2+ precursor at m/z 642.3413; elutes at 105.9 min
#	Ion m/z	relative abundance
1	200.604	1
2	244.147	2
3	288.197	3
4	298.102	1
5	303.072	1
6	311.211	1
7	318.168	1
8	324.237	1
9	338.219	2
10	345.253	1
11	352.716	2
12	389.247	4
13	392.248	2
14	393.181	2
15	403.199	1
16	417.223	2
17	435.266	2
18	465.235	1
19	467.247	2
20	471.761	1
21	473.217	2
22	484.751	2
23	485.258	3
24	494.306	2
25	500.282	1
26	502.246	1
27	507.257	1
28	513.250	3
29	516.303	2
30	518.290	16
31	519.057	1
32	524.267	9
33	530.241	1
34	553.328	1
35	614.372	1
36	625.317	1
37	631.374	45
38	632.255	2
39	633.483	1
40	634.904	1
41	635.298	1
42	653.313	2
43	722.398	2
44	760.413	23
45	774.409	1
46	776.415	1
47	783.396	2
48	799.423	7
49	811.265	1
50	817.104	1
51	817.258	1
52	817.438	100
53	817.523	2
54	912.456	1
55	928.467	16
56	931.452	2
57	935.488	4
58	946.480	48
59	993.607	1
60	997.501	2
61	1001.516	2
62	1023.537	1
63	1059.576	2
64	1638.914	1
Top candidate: [-17.0265]-QLLEGELETLR - 0.99
Modified residues: cyclisation to pyroglutamate on the N-terminus | Share of listed intensity explained: 79% | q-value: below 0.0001 | From protein: Periplakin (PPL, O60437) | Residues: 1474-1484 | Species: Homo sapiens | Measured neutral mass: 1282.668 Da | Order taken from the database: Q1-L2, L10-R11
Peaks accounted for:
288.197 → y2
389.247 → y3
465.235 → y8-NH3^2
467.247 → b4
500.282 → y4-H2O
518.290 → y4
524.267 → b5
625.317 → a6
631.374 → y5
635.298 → b6-H2O
653.313 → b6
760.413 → y6
799.423 → y7-H2O
817.438 → y7
928.467 → y8-H2O
946.480 → y8
1059.576 → y9

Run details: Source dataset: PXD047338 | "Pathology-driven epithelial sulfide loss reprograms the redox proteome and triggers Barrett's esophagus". The specimen is from Homo sapiens. Sample conditions: material: esophageal biopsy. Digestion: trypsin. Instrument = timsTOF Pro 2.